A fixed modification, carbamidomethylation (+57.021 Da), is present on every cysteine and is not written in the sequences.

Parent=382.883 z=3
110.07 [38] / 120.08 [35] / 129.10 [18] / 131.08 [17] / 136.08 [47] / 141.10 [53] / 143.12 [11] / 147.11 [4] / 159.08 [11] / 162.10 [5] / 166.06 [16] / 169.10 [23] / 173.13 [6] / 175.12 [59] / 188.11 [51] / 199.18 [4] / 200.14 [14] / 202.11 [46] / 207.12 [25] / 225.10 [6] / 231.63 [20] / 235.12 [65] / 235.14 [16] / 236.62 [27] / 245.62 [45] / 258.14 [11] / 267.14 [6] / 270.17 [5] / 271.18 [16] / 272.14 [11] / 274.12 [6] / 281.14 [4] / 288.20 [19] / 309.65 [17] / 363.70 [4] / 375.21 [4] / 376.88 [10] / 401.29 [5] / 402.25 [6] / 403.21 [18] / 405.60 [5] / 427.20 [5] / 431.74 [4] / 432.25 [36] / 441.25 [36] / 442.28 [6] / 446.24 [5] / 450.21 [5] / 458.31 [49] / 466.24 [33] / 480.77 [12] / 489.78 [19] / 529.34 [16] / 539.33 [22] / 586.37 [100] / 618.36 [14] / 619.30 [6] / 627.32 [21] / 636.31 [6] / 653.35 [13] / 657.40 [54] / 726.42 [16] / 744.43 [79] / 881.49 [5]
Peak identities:
| m/z | ion |
|---|---|
| 175.12 | y1 +R |
| 288.20 | y2 +L |
| 401.29 | y3 +L |
| 458.31 | y4 +G |
| 529.34 | y5 +A |
| 586.37 | y6 +G |
| 657.40 | y7 +A |
| 744.43 | y8 +S |
| 881.49 | y9 +H |
| 441.25 | y9(2+) |
| 489.78 | y10(2+) +P |
| 169.10 | b2 +PA |
| 403.21 | b4 +PH |
| 202.11 | b4(2+) |
| 245.62 | b5(2+) +S |
| 281.14 | b6(2+) +A |
| 309.65 | b7(2+) +G |
| 271.18 | y2-NH3 |
| 726.42 | y8-H2O |
| 432.25 | y9-H2O(2+) |
| 480.77 | y10-H2O(2+) |
| 236.62 | b5-H2O(2+) |
| 272.14 | b6-H2O(2+) |
| 141.10 | a2 |
| 376.88 | prec-H2O(3+) |
| 131.08 | SA-CO internal |
| 159.08 | SA internal |
| 207.12 | PH-CO internal |
| 225.10 | HS internal |
| 235.12 | PH internal |
| 450.21 | PHSAG internal |
| 110.07 | immonium H |
Candidates, best first:
* PAPHSAGAGLLR (prob. 99%)
Theoretical neutral mass: 1145.6305 Da
Explained intensity: 69%
Bonds covered: 10 of 11
Organism: Homo sapiens

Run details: The sample under study is from Homo sapiens. Peptide fragmentation: HCD.